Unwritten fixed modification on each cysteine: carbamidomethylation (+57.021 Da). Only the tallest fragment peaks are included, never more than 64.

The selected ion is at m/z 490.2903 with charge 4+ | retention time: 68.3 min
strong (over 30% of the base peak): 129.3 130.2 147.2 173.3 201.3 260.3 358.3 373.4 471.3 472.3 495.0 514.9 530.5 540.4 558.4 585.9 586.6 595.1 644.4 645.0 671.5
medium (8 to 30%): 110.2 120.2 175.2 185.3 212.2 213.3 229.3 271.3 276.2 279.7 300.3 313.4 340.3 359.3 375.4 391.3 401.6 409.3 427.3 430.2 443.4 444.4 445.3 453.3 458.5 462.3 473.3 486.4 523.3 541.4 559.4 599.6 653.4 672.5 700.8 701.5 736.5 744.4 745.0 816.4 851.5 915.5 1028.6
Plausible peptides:
#1 KGTAISLVEAHDHLLLLK | 0.99
Elemental formula: C89H152N24O25
Calculated monoisotopic mass: 1957.1360 Da
Precursor mass error: -2.0 ppm
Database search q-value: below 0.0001
Labelled peaks:
m/z 147.2: y1
m/z 260.3: y2
m/z 373.4: y3
m/z 486.4: y4
m/z 599.6: y5
m/z 300.3: y5^2
m/z 736.5: y6
m/z 851.5: y7
m/z 495.0: y8^2
m/z 530.5: y9^2
m/z 595.1: y10^2
m/z 644.4: y11^2
m/z 430.2: y11^3
m/z 744.4: y13^2
m/z 915.5: y17^2
m/z 358.3: b4
m/z 471.3: b5
m/z 558.4: b6
m/z 279.7: b6^2
m/z 671.5: b7
m/z 129.3: y1-H2O
m/z 340.3: b4-H2O
m/z 453.3: b5-H2O
m/z 540.4: b6-H2O
m/z 653.4: b7-H2O
m/z 110.2: Imm-H
m/z 359.3: b4 M+1
m/z 559.4: b6 M+1
m/z 672.5: b7 M+1

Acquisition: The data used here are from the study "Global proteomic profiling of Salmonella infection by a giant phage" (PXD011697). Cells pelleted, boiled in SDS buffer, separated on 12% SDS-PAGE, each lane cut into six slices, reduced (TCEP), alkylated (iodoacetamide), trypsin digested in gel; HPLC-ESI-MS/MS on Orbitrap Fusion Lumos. The sample: organism: Salmonella enterica serovar Typhimurium; material: cells; medium: M9CA medium with glucose. Digest: trypsin. Data were collected on Orbitrap Fusion Lumos. MS2 resolution: low (0.5 m/z tolerance).